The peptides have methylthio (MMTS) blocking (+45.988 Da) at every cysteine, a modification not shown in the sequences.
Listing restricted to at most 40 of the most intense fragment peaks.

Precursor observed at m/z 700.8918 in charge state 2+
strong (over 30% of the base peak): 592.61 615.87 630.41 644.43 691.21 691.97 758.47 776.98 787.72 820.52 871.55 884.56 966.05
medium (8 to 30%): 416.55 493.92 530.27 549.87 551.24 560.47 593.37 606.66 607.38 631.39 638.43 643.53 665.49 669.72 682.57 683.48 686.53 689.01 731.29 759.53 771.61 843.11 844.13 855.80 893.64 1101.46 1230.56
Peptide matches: {"AVEDDIQTIIKR": "99%"}
Mods: none; Monoisotopic mass: 1399.7671 Da; Share of listed intensity explained: 25%; From protein: 26S proteasome regulatory subunit 7 (BEMITA_LOCUS7371, A0A9P0ADG9); Position in protein: 49-60; Neutral mass: 1399.769 Da
Peak assignments: 630.41 y5; 758.47 y6; 871.55 y7; 493.92 y8^2; 1101.46 y9; 551.24 y9^2; 1230.56 y10; 615.87 y10^2; 665.49 y11^2; 530.27 b5; 643.53 b6; 759.53 y6+i

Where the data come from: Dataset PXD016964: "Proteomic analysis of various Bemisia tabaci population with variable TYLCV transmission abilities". Biological source: Bemisia tabaci. Recorded for this sample: material: whole adult insects; medium: cotton seedlings. The digesting enzyme was trypsin. The mass spectrometer was LTQ Orbitrap Velos. The fragment scans are low resolution (about ±0.5 m/z).